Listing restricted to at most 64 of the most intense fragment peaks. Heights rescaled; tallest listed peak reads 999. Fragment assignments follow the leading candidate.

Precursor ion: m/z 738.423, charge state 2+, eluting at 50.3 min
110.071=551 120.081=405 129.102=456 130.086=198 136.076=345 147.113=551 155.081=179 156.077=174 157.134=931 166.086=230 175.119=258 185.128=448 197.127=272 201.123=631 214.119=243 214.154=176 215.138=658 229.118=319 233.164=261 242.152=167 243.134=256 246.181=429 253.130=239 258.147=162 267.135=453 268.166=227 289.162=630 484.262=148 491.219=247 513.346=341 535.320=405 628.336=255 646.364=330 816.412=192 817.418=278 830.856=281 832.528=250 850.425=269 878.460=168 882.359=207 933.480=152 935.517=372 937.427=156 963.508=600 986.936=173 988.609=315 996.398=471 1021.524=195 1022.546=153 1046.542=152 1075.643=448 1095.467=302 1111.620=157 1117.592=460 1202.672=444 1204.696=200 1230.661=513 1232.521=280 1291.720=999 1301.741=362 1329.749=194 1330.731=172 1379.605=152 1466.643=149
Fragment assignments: y1 +K = 147.113 | y2 +V = 246.181 | y8 = 832.528 | y10 +GV = 988.609 | y11 +S = 1075.643 | y12 +E = 1204.696 | y13 +S = 1291.720 | y13++ = 646.364 | b2 +AI = 185.128 | b12 = 1117.592 | b13 +L = 1230.661 | b14 +V = 1329.749 | y1-H2O = 129.102 | y1-NH3 = 130.086 | a2 = 157.134 | a13 = 1202.672 | a14 = 1301.741
Peptide call: AISESGVALTSTLVK 0.99
Modifications: none | Molecular formula: C64H114N16O23 | Calculated mass: 1474.8243 Da | Matched intensity: 36% | Protein's organism: Bos taurus | Residues the ladder does not order: A1-I2, G6-V7, A8-T12

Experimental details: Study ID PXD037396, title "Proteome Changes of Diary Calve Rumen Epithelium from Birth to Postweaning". The biological material was derived from Bos taurus. Experimental condition: strain: Holstein; material: rumen epithelium. Digestion protease: trypsin. Setup: Q Exactive HF, HCD.